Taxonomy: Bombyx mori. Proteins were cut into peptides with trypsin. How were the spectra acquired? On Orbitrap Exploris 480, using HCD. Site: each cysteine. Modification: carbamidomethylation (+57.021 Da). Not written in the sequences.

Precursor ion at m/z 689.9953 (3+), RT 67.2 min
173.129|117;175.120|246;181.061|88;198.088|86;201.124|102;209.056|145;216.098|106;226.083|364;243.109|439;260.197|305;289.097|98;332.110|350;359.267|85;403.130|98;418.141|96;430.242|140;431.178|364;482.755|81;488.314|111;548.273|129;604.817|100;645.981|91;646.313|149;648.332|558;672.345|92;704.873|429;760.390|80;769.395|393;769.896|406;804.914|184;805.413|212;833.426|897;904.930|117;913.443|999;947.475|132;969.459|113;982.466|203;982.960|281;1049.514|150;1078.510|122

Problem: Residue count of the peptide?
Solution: Number of residues: 19.

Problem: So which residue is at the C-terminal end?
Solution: R, that is, arginine.

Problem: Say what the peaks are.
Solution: y1 +R 175.120 | y4 +PSA 430.242 | y9++ 482.755 | y10++ +M 548.273 | y11++ +I 604.817 | y12++ +S 648.332 | y13++ +I 704.873 | y14++ +E 769.395 | y15++ +A 804.914 | y16++ +G 833.426 | y17++ +C 913.443 | b2 +NQ 243.109 | y9-NH3 947.475 | y10-NH3 1078.510 | y14-H2O++ 760.390 | y17-NH3++ 904.930 | b2-NH3 226.083 | int IS-CO 173.129 | int IS 201.124 | int QC 289.097 | int CGAE 418.141 | y14++ isotope 769.896 | y15++ isotope 805.413

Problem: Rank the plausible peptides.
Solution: NQCGAEISIMGYGTRPSAR (prob. 99%)